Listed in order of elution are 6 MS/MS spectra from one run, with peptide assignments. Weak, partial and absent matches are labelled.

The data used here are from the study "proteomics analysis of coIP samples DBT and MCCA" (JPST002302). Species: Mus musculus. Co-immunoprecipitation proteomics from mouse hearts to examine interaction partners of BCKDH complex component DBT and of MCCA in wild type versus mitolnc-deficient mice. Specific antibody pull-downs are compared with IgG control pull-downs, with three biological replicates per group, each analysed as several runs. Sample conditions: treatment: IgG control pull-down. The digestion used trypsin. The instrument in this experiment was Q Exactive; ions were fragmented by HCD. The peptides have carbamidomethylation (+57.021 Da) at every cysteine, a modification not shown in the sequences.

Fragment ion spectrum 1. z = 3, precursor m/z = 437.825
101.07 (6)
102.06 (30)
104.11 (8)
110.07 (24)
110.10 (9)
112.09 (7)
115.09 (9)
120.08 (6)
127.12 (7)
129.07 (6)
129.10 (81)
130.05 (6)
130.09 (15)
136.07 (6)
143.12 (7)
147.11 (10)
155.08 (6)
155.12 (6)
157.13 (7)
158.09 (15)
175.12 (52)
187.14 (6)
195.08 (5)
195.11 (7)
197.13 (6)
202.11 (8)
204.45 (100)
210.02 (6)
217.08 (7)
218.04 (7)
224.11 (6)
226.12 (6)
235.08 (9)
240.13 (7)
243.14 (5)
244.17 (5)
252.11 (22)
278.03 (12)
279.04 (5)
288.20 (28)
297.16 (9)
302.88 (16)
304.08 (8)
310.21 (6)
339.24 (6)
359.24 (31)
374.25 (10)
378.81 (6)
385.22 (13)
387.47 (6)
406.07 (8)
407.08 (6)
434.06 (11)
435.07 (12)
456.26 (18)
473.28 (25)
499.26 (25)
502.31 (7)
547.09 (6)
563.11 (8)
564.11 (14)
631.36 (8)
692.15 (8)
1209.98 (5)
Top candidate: NHEEEM[Oxidation]NALR with an iron(III) ion in place of three protons (+52.911 Da); the site is not settled 90%
Fragment ions:
imm. E: 102.06
imm. H: 110.07
imm. R-NH3: 112.09
y1-NH3: 158.09
y1: 175.12
a2: 224.11
b2-NH3: 235.08
b2: 252.11
y2: 288.20
y3: 359.24
a3: 406.07
b3: 434.06
y4-NH3: 456.26
y4: 473.28
b4: 563.11
b5: 692.15

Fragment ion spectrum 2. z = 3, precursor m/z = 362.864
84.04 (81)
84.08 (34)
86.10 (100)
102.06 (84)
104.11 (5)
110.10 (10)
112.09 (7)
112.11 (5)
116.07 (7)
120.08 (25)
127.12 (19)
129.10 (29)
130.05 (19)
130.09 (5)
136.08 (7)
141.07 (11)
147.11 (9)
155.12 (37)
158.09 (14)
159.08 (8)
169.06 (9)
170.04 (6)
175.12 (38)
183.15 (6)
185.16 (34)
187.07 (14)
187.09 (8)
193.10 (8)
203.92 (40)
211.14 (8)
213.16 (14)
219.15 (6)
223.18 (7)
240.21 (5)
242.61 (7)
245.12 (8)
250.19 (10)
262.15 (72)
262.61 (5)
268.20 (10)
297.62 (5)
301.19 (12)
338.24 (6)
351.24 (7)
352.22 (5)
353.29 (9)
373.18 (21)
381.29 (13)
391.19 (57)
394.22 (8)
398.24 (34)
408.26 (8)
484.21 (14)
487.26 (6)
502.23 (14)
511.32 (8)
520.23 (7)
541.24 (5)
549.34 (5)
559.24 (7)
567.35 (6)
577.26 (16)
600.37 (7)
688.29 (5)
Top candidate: [Delta:H(2)C(2)]-KLLEGEESR 90%
Fragment ions:
imm. E-H2O: 84.04
imm. K-NH3: 84.08
imm. L/I: 86.10
imm. E: 102.06
imm. R-NH3: 112.09
a1: 127.12
b1: 155.12
y1-NH3: 158.09
EG-CO internal: 159.08
EG-H2O internal: 169.06
y1: 175.12
EG internal: 187.07
y3-H2O^2: 187.09
a2: 240.21
y2-NH3: 245.12
b2-H2O: 250.19
y2: 262.15
b2: 268.20
a3: 353.29
y3-H2O: 373.18
b3: 381.29
y3: 391.19
y4-H2O: 502.23
y4: 520.23
b5-H2O: 549.34
y5-H2O: 559.24
b5: 567.35
y5: 577.26
y6-H2O: 688.29

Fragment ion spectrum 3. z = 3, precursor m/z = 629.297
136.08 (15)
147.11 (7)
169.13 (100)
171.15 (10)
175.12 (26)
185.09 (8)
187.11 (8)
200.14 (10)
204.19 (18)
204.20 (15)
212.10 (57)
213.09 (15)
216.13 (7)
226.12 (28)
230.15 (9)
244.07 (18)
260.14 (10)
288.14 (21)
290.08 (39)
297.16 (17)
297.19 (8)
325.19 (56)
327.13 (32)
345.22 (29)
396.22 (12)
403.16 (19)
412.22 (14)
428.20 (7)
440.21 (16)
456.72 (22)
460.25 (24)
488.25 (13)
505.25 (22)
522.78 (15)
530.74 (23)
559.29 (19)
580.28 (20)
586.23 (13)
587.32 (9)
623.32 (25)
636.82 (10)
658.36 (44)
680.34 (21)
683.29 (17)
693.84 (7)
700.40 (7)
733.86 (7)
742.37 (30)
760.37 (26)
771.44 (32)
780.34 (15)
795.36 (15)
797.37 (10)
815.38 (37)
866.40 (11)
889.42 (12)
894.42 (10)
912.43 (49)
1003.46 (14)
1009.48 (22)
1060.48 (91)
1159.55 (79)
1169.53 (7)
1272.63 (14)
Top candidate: [Carbamyl]-IMDPNIVGNEHYDVAR 80%
Fragment ions:
imm. Y: 136.08
y1: 175.12
a2: 260.14
b2: 288.14
PNI internal: 325.19
DPN internal: 327.13
y3: 345.22
b3: 403.16
DPNI internal: 440.21
y4: 460.25
y9^2: 530.74
y10^2: 580.28
y5: 623.32
y11^2: 636.82
y12^2: 693.84
y13-NH3^2: 733.86
y13^2: 742.37
y6: 760.37
b8-NH3: 866.40
y7: 889.42
y8: 1003.46
y9: 1060.48
y10: 1159.55
y11: 1272.63

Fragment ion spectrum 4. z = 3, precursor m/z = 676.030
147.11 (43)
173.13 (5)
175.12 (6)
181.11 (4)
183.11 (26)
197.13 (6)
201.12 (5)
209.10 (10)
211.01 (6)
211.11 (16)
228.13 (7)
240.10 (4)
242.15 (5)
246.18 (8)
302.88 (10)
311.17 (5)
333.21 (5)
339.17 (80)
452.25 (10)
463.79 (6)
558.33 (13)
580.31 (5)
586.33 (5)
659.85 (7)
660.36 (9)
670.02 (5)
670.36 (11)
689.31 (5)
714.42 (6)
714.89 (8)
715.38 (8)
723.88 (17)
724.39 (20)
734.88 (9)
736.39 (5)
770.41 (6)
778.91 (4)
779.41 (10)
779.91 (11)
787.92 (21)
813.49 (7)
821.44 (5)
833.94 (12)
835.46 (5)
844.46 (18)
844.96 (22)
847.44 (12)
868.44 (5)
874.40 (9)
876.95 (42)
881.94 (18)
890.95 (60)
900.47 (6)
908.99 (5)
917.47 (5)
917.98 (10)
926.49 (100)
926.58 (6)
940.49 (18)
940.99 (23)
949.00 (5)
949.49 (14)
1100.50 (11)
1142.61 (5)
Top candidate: Q[Deamidated]VQLQQSDAELVKPGASVK 45% or QVQ[Deamidated]LQQSDAELVKPGASVK 15% or QVQLQ[Deamidated]QSDAELVKPGASVK 5%
The site of the modification is ambiguous.
Fragment ions for the leading candidate:
y1: 147.11
a2: 201.12
b2-H2O: 211.11
y2: 246.18
y3: 333.21
b3-H2O: 339.17
b4-H2O: 452.25
y6: 558.33
b5-H2O: 580.31
precursor-H2O^3: 670.02
precursor-NH3^3: 670.36
y14^2: 714.89
y14^2 isotope: 715.38
b13^2: 734.88
y15-NH3^2: 770.41
y15^2: 778.91
y16^2: 835.46
b16^2: 847.44
b17-H2O^2: 881.94
b17^2: 890.95
b18^2: 940.49
b18^2 isotope: 940.99

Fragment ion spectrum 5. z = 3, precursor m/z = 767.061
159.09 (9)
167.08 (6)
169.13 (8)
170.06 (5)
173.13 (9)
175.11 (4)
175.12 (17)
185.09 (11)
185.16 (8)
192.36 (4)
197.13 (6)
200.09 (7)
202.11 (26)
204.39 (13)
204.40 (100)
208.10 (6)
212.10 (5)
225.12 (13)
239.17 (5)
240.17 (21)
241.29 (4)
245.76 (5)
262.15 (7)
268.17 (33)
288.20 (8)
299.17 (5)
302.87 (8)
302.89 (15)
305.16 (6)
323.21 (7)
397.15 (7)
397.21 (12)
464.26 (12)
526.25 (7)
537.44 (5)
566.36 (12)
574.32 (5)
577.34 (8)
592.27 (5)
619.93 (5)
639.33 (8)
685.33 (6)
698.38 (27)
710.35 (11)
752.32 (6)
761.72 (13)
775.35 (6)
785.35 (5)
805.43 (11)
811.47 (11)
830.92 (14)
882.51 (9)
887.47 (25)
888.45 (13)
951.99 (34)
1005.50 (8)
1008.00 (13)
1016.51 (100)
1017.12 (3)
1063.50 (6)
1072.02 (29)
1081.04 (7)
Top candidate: [Delta:H(2)C(2)]-LQEEIQLREEAENNLAAFR 85%
Fragment ions:
y1: 175.12
a2: 240.17
b2: 268.17
NLA internal: 299.17
y2-NH3: 305.16
b3: 397.21
y4: 464.26
b4: 526.25
y5: 577.34
b5: 639.33
y12^2: 710.35
y7: 805.43
y14^2: 830.92
y15^2: 887.47
y16^2: 951.99
y9: 1005.50
y17-NH3^2: 1008.00
y17^2: 1016.51
y18-NH3^2: 1072.02

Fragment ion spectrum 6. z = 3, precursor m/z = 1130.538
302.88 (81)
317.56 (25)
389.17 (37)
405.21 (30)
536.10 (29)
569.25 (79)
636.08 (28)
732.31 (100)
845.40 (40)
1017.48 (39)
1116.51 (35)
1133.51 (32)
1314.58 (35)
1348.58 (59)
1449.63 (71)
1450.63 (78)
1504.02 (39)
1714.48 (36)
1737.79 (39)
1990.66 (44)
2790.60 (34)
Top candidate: ATITADTSSNTAYLQLSSLTSEDTAIYYCAR isolated at M+2 60%
Fragment ions:
TADT internal: 389.17
YLQ internal: 405.21
y4: 569.25
y5: 732.31
y6: 845.40
y8: 1017.48
b12-H2O: 1116.51
y11: 1348.58
y12: 1449.63
y12 isotope: 1450.63